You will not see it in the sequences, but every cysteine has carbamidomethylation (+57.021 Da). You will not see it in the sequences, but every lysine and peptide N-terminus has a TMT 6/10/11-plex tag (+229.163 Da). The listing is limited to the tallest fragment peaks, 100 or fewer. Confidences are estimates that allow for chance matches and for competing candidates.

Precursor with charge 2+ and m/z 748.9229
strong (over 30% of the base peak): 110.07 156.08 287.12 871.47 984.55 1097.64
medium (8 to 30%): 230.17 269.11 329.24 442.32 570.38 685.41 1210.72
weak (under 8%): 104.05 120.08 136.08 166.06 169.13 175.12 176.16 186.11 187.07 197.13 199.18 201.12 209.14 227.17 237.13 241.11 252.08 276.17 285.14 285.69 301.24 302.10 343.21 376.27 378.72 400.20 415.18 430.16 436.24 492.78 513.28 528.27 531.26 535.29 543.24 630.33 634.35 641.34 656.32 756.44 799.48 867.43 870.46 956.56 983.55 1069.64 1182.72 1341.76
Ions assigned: [(104.05, "immonium M"), (110.07, "immonium H"), (156.08, "y1"), (187.07, "internal DA"), (199.18, "internal IL-CO"), (227.17, "internal IL"), (230.17, "cleaved tag"), (269.11, "y2-H2O"), (287.12, "y2"), (301.24, "a1"), (302.10, "internal DAD"), (329.24, "b1"), (400.20, "y3"), (415.18, "internal DADI"), (430.16, "internal QDAD"), (442.32, "b2"), (513.28, "y4"), (528.27, "y9²⁺"), (570.38, "b3"), (685.41, "b4"), (756.44, "b5"), (871.47, "b6"), (956.56, "a7"), (984.55, "b7"), (1069.64, "a8"), (1097.64, "b8"), (1182.72, "a9"), (1210.72, "b9"), (1341.76, "b10")]
Proposed peptide: VLQDADILIMH (very high)
Modified residues: only the fixed ones; Explained intensity: 89%; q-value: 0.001; Precursor neutral mass: 1495.831 Da; Peptide ends: one end was not made by the enzyme; Residues the ladder does not order: none

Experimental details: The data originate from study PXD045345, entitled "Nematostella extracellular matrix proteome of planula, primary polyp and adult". Organism of origin: Nematostella vectensis. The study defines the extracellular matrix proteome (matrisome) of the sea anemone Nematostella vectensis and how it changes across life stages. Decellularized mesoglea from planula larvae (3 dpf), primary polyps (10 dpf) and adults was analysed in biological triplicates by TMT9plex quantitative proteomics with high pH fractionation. Conditions of this sample: material: decellularized mesoglea (extracellular matrix). Digestion: trypsin. Analysis was carried out on Q Exactive.